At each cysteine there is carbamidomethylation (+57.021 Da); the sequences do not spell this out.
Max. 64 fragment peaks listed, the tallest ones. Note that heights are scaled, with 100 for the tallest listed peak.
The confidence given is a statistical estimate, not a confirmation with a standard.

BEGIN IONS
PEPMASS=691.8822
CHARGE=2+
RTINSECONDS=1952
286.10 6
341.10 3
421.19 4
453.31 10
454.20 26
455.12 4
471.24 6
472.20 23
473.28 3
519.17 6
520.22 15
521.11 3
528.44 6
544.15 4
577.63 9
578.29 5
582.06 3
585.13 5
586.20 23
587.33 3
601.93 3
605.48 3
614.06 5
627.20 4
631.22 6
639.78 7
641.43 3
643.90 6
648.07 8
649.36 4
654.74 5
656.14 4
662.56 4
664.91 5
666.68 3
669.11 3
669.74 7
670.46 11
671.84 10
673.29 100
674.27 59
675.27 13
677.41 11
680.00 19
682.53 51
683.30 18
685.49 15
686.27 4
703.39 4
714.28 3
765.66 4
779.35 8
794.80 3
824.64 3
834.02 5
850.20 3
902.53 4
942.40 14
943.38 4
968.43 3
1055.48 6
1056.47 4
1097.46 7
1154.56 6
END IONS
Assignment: EVVLYVK[Label:13C(6)15N(2)]EEMK[Label:13C(6)15N(2)]
Probability: 99%
Modified residues: a heavy SILAC label on K7 and a heavy SILAC label on K11 | Formula: C50[13C]12H103N9[15N]4O19S | Monoisotopic mass: 1381.7498 Da | Precursor mass error: +0.0 ppm | Intensity explained: 27% | Cleavages seen: 8 of 10 | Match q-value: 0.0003 | From protein: eIF5-mimic protein 1 (BZW2, Q9Y6E2) | Protein positions: 274-284 | Order taken from the database: E1-V2, M10-K11
Fragment assignments: 286.10 (y2), 472.20 (y7++), 544.15 (y4), 577.63 (y9++), 586.20 (b5-H2O), 587.33 (b5-H2O 13C), 682.53 (precursor-H2O++), 703.39 (b6), 779.35 (y6), 942.40 (y7), 943.38 (y7 13C), 968.43 (b8), 1055.48 (y8), 1056.47 (y8 13C), 1097.46 (b9), 1154.56 (y9)

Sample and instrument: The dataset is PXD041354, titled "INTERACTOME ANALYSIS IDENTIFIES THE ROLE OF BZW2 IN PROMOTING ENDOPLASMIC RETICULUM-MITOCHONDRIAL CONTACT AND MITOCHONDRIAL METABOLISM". Origin (species): Homo sapiens. Experimental condition: strain: HEK293; material: cells; genotype: stable BZW2 expression; extract: anti-FLAG immunoprecipitation. Peptides were produced with trypsin as the protease. Mass spectrometer: Orbitrap Fusion. Fragmentation method: CID. Low-resolution MS/MS; allow 0.5 m/z on fragment masses.